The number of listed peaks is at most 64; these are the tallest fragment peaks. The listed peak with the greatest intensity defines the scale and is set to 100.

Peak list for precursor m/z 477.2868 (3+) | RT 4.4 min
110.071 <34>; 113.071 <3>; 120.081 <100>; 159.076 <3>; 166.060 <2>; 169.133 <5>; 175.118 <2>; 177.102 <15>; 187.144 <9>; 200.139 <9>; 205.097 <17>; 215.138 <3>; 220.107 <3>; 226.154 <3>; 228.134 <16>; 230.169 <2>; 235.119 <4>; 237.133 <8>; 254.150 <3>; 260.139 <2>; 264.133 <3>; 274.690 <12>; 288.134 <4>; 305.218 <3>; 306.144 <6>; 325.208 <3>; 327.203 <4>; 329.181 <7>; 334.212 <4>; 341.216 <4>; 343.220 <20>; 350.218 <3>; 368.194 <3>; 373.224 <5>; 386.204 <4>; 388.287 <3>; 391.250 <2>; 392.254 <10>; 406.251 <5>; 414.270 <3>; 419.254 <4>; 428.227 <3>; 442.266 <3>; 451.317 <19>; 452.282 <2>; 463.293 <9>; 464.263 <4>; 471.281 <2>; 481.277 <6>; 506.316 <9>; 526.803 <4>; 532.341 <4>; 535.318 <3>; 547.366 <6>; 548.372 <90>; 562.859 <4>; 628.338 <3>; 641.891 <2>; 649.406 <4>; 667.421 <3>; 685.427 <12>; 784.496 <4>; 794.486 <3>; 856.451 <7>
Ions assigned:
H immonium	110.071
F immonium	120.081
int(GT)	159.076
a2	177.102
int(TI-CO)	187.144
int(IN-CO)	200.139
b2	205.097
int(TI)	215.138
int(IN)	228.134
int(HP)	235.119
int(VH)	237.133
y2++	274.690
b3-H2O	288.134
b3	306.144
int(NIV)	327.203
int(TIN)	329.181
int(INI)	341.216
y3++	343.220
int(IVH)	350.218
int(GTIN)	386.204
int(TINI)	442.266
y1	451.317
int(NIVH)	464.263
prec-H2O+++	471.281
y6++	506.316
y2	548.372
y7++	562.859
b6-H2O	628.338
y9++	641.891
y3-H2O	667.421
y3	685.427
y4	784.496
Leading candidate: FGTINIVHPK(+304.21) - 99%
PTMs: a TMTpro tag on K10
Error: -2.0 ppm
Matched intensity: 78%
Bonds covered: 8 of 9
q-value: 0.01
From protein: Phosphoserine aminotransferase (PSAT1, Q9Y617)
Observed mass: 1428.839 Da

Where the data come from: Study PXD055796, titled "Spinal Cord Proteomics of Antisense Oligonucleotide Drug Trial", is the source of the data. Taxon: Homo sapiens. Sample conditions: run type: fraction series; material: spinal cord tissue; extract: high-pH reversed-phase peptide fraction; fraction: 05. Digest: trypsin. Instrument: Orbitrap Astral, HCD.